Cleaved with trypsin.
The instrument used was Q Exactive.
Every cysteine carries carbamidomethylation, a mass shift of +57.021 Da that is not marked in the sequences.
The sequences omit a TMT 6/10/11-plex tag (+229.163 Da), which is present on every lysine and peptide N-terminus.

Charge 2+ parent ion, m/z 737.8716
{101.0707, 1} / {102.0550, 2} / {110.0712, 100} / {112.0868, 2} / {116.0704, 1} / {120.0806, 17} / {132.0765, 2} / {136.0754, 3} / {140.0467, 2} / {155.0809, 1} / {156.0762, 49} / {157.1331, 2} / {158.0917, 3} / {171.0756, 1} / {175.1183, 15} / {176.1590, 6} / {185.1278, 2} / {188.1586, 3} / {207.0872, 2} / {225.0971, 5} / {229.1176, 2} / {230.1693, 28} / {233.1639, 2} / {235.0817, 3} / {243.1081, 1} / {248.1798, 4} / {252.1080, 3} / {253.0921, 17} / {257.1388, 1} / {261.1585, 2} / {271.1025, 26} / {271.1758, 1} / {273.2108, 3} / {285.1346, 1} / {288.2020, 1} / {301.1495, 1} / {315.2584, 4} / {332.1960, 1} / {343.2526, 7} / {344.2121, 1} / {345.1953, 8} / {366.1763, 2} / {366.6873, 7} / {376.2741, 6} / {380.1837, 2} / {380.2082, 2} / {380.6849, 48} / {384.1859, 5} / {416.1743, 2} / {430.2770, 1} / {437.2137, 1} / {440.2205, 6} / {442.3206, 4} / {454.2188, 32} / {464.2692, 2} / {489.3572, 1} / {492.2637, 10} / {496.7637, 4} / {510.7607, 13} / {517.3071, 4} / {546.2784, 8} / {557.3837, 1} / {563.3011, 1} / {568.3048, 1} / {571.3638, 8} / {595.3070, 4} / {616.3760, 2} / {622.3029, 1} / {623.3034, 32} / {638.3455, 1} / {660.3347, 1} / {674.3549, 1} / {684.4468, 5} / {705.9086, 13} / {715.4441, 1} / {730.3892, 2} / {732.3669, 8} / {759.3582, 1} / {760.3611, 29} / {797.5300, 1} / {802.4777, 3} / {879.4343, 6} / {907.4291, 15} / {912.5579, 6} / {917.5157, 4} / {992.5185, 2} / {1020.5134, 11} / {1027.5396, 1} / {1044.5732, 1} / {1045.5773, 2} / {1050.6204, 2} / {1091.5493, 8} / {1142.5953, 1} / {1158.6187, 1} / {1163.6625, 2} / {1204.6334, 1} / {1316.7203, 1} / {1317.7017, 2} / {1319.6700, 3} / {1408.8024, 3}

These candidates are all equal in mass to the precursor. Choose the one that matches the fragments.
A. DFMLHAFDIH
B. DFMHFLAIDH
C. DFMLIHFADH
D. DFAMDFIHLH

Selected: B, DFMHFLAIDH. How many b and y ions does each candidate match? 9 for A, 17 for B, 8 for C and 6 for D.

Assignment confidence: very high
Labelled peaks:
- imm. H, 110.0712
- y1+, 156.0762
- b3+, 623.3034
- b5++, 454.2188
- b4+, 760.3611
- intact tag, 230.1693
- y2+, 271.1025
- imm. F, 120.0806
- y2-H2O+, 253.0921
- b5+, 907.4291
- b6++, 510.7607
- b6+, 1020.5134
- b2+, 492.2637
- b1+, 345.1953
- b7+, 1091.5493
- a4+, 732.3669
- b7++, 546.2784
- a5+, 879.4343
- y3+, 384.1859
- a3+, 595.3070
- b9+, 1319.6700
- int. LA, 185.1278
- a2+, 464.2692
- int. FL, 261.1585
- int. FL-CO, 233.1639
- int. LA-CO, 157.1331
- y3-H2O+, 366.1763
- int. ID, 229.1176
- int. FMH, 416.1743
- a6+, 992.5185
- b9++, 660.3347
- int. FLA, 332.1960
- y5+, 568.3048
- b8+, 1204.6334
- int. HF-CO, 257.1388
- y4-H2O+, 437.2137
- int. HF, 285.1346